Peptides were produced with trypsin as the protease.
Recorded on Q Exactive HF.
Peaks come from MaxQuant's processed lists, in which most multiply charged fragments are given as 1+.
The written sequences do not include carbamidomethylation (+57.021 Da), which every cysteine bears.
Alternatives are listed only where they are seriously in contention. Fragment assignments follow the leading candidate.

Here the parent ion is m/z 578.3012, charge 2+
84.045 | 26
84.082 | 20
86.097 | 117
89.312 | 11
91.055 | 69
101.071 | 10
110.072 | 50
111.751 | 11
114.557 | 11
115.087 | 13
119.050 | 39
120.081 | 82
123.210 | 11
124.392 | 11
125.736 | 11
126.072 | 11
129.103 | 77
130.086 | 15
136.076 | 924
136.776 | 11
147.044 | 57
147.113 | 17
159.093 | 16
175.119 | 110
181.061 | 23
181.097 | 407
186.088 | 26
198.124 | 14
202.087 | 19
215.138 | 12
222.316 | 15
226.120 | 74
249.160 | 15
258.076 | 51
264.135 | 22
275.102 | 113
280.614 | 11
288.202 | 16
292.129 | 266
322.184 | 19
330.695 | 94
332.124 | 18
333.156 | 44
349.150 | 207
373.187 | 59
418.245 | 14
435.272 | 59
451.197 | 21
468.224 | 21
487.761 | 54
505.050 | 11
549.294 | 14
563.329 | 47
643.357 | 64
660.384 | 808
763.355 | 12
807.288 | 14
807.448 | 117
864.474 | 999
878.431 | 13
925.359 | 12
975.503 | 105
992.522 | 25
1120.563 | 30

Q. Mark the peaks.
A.
175.119: y(1) +R
288.202: y(2) +I
435.272: y(3) +F
563.329: y(4) +Q
660.384: y(5) +P
330.695: y(5)(2+)
807.448: y(6) +F
864.474: y(7) +G
992.522: y(8) +Q
292.129: b(2) +YQ
349.150: b(3) +G
418.245: y(3)-17
643.357: y(5)-17
322.184: y(5)-17(2+)
975.503: y(8)-17
275.102: b(2)-17
332.124: b(3)-17
264.135: a(2)
186.088: int. QG
198.124: int. PQ-28
226.120: int. PQ
333.156: int. QGF
373.187: int. FPQ
84.045: immonium Q-17
86.097: immonium L/I
101.071: immonium Q
120.081: immonium F
136.076: immonium Y

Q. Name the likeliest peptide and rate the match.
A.
1) YQGFPQFIR | very strong

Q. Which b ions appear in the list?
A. b2 and b3.

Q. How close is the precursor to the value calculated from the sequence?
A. Calculation gives m/z 578.3009, hence an error of +0.5 ppm.

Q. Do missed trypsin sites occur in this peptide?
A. Zero missed sites.

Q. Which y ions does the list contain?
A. y1, y2, y3, y4, y5, y6, y7 and y8.